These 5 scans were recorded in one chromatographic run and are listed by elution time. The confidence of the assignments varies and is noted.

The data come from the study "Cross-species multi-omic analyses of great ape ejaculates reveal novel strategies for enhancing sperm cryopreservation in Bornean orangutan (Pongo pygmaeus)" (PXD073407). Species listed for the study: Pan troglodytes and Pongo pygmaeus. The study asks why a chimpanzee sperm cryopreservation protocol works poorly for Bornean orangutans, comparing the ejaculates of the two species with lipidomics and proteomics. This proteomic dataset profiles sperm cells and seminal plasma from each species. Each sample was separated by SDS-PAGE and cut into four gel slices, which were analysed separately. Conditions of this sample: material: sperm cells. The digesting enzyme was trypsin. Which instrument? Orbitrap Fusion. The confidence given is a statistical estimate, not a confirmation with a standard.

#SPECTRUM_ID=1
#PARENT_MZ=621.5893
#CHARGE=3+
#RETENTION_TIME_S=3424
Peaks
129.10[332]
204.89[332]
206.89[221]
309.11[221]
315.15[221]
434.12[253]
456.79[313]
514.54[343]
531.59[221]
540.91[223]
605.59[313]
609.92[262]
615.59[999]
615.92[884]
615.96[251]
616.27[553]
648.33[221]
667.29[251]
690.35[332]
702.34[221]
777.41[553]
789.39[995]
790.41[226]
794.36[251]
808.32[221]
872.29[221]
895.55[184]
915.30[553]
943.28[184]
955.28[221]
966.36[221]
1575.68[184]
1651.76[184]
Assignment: unassigned
Neutral mass: 1861.746 Da

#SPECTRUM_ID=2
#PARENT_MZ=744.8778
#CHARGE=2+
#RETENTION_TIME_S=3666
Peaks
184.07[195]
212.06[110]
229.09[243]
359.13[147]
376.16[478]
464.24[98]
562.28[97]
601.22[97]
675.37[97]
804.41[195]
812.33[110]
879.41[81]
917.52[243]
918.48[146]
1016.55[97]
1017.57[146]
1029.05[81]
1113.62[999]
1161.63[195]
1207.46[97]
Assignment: NNFPVIEIVQC[+57.0215]R (secure)
Intensity explained: 57%
Neutral mass: 1487.741 Da
Fragment ions: [(562.28, "y4"), (675.37, "y5"), (804.41, "y6"), (1113.62, "y9"), (229.09, "b2"), (376.16, "b3"), (359.13, "b3-NH3")]

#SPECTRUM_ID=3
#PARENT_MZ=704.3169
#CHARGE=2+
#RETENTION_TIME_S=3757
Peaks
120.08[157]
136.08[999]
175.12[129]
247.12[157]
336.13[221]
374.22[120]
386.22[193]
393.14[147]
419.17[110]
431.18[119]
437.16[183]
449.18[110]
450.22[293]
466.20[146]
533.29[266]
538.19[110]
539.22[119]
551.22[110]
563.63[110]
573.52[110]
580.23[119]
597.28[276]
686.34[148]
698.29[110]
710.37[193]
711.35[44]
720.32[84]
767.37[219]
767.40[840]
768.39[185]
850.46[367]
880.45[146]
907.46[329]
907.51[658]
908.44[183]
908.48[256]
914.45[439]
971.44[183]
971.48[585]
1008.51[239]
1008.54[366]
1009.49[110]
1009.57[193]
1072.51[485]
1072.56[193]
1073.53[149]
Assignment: DGYTGFGLFQM[+15.9949]R (secure)
Intensity explained: 46%
Neutral mass: 1406.619 Da
Fragment ions: [(175.12, "y1"), (450.22, "y3"), (597.28, "y4"), (710.37, "y5"), (767.40, "y6"), (914.45, "y7"), (971.48, "y8"), (1072.51, "y9"), (698.29, "b7"), (386.22, "y3-CH4SO"), (850.46, "y7-CH4SO"), (120.08, "Imm-F"), (136.08, "Imm-Y")]

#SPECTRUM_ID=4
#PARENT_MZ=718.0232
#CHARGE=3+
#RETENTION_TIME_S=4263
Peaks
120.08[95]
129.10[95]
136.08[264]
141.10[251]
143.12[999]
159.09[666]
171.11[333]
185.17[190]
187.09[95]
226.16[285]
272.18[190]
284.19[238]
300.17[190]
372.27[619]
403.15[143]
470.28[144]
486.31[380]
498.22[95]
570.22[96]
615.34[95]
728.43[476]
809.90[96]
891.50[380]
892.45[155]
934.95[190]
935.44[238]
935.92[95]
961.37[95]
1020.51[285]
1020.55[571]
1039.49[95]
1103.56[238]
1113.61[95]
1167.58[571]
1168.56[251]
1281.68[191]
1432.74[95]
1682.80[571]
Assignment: GIIWGEDTLM[+15.9949]EYLENPKK (secure)
Intensity explained: 72%
Neutral mass: 2151.048 Da
Fragment ions: [(372.27, "y3"), (486.31, "y4"), (615.34, "y5"), (728.43, "y6"), (891.50, "y7"), (1020.55, "y8"), (1167.58, "y9"), (1682.80, "y14"), (934.95, "y15++"), (171.11, "b2"), (284.19, "b3"), (470.28, "b4"), (129.10, "y1-H2O"), (1432.74, "y12-CH4SO"), (143.12, "a2"), (226.16, "internal-PK"), (403.15, "internal-GEDT"), (136.08, "Imm-Y"), (159.09, "Imm-W"), (935.44, "y15++ 13C")]

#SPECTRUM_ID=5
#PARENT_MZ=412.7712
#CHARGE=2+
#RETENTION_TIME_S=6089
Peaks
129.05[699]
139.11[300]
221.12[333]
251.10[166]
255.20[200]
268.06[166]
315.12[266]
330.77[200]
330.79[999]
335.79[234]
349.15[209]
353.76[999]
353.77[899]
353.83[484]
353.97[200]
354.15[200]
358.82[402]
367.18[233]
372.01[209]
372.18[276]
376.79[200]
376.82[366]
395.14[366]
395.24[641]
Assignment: unassigned
Neutral mass: 823.528 Da